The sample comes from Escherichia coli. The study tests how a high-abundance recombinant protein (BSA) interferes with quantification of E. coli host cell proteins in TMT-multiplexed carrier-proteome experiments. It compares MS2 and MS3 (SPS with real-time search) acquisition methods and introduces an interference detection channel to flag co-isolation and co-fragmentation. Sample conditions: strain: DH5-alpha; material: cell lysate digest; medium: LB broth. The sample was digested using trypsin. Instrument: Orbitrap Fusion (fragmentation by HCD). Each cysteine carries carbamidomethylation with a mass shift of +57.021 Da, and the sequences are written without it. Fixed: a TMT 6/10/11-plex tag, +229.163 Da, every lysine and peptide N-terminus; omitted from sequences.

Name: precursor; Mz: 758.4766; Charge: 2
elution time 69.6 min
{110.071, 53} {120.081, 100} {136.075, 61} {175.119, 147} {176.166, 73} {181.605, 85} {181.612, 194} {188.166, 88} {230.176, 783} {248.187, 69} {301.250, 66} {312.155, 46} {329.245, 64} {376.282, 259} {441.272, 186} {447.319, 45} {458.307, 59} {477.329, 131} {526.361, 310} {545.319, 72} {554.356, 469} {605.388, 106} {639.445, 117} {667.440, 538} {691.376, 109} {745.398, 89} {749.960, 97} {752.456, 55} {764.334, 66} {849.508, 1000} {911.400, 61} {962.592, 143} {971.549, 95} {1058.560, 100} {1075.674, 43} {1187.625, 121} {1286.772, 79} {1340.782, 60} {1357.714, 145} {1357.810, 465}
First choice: PNLLPFQTK [secure]
Precursor mass error: +10.5 ppm; Bond coverage: 7 of 8; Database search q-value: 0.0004; From protein: NAD-dependent malic enzyme (maeA, Q8XAS9); Order taken from the database: P1-N2
Annotation:
376.282	y1
477.329	y2
605.388	y3
752.456	y4
849.508	y5
962.592	y6
1075.674	y7
441.272	b2
554.356	b3
667.440	b4
526.361	a3
639.445	a4
749.960	prec-NH3++
120.081	Imm-F